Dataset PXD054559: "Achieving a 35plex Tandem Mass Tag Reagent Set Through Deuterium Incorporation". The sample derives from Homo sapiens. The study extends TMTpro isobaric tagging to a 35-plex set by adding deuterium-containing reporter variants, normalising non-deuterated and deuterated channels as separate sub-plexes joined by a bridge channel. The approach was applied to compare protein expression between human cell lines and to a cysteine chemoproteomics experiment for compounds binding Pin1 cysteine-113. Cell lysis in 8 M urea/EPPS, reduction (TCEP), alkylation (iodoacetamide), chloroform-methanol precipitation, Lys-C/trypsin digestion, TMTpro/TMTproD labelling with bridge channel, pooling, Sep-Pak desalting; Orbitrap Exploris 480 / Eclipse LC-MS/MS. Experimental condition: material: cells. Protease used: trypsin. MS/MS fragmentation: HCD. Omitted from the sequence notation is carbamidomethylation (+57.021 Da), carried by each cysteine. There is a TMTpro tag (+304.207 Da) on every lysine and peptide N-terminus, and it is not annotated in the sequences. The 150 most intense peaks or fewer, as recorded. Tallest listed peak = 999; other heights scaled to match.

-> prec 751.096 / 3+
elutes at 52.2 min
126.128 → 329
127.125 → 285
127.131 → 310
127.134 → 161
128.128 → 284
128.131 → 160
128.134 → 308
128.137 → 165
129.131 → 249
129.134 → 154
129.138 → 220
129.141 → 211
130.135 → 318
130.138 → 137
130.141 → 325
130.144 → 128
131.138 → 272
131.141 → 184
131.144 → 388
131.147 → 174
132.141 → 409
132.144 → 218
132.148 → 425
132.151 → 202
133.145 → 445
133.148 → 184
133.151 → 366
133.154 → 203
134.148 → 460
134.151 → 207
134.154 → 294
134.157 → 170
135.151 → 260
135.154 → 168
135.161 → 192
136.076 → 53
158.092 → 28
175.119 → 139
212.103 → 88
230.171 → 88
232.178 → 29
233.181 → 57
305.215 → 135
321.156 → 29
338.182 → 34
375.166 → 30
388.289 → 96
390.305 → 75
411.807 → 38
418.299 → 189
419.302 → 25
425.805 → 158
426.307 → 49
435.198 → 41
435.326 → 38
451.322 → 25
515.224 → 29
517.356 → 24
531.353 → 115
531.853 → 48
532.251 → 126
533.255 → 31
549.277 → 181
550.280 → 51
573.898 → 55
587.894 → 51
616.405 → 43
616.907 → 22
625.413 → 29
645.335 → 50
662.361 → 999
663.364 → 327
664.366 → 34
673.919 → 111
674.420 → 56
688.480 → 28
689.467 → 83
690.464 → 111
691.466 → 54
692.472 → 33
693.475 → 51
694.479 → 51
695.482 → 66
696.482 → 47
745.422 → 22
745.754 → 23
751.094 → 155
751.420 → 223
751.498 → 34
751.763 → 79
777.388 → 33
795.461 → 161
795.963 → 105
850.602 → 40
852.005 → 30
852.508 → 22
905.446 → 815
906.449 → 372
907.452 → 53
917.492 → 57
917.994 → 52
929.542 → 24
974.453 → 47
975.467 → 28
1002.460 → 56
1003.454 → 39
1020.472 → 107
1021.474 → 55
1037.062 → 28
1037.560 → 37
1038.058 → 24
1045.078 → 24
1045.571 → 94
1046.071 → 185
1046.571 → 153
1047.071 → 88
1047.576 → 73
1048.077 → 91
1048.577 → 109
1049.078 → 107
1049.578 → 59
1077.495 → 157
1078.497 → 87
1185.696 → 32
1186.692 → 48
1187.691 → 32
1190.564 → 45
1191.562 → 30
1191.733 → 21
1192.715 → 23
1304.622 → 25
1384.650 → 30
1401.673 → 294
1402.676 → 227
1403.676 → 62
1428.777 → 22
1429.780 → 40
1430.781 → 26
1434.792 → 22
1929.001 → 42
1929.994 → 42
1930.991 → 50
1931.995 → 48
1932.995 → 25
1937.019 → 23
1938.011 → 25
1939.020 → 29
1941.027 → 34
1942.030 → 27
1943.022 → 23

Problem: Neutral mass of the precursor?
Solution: From (m/z − 1.00728) × 3 we get 2250.266 Da.

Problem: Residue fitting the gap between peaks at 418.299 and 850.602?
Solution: The distance between the peaks is 432.303, which fits the residue mass of lysine (K) with a TMTpro tag, 432.302.

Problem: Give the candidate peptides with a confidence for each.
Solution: LKPNLGN(deam)GADLPNYR
Match probability: 0.99
Other possibilities: none

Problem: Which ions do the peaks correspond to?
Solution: 126.128 = reporter ion | 127.125 = reporter ion | 127.131 = reporter ion | 127.134 = reporter ion | 128.128 = reporter ion | 128.131 = reporter ion | 128.134 = reporter ion | 128.137 = reporter ion | 129.131 = reporter ion | 129.134 = reporter ion | 129.138 = reporter ion | 129.141 = reporter ion | 130.135 = reporter ion | 130.138 = reporter ion | 130.141 = reporter ion | 130.144 = reporter ion | 131.138 = reporter ion | 131.141 = reporter ion | 131.144 = reporter ion | 131.147 = reporter ion | 132.141 = reporter ion | 132.144 = reporter ion | 132.148 = reporter ion | 132.151 = reporter ion | 133.145 = reporter ion | 133.148 = reporter ion | 133.151 = reporter ion | 133.154 = reporter ion | 134.148 = reporter ion | 134.151 = reporter ion | 134.154 = reporter ion | 134.157 = reporter ion | 135.151 = reporter ion | 135.154 = reporter ion | 135.161 = reporter ion | 136.076 = imm(Y) | 158.092 = y1-17 | 175.119 = y1 | 212.103 = int. PN | 305.215 = cleaved tag | 321.156 = y2-17 | 338.182 = y2 | 375.166 = int. PNY | 390.305 = a1 | 418.299 = b1 | 419.302 = b1 13C | 425.805 = b2^2 | 426.307 = b2^2 13C | 435.198 = y3-17 | 531.353 = b4^2 | 531.853 = b4^2 13C | 532.251 = y4-17 | 533.255 = y4-17 13C | 549.277 = y4 | 550.280 = y4 13C | 587.894 = b5^2 | 616.405 = b6^2 | 616.907 = b6^2 13C | 645.335 = y5-17 | 662.361 = y5 | 663.364 = y5 13C | 664.366 = y5 13C2 | 673.919 = b7^2 | 674.420 = b7^2 13C | 745.422 = prec-17^3 | 745.754 = prec-17^3 13C | 751.094 = prec^3 | 777.388 = y6 | 795.461 = b10^2 | 795.963 = b10^2 13C | 850.602 = b2 | 852.005 = b11^2 | 852.508 = b11^2 13C | 905.446 = y8 | 906.449 = y8 13C | 907.452 = y8 13C2 | 917.492 = y14^2 | 917.994 = y14^2 13C | 1002.460 = y9-18 | 1003.454 = y9-18 13C | 1020.472 = y9 | 1021.474 = y9 13C | 1077.495 = y10 | 1078.497 = y10 13C | 1304.622 = y12 | 1384.650 = y13-17 | 1401.673 = y13 | 1402.676 = y13 13C | 1403.676 = y13 13C2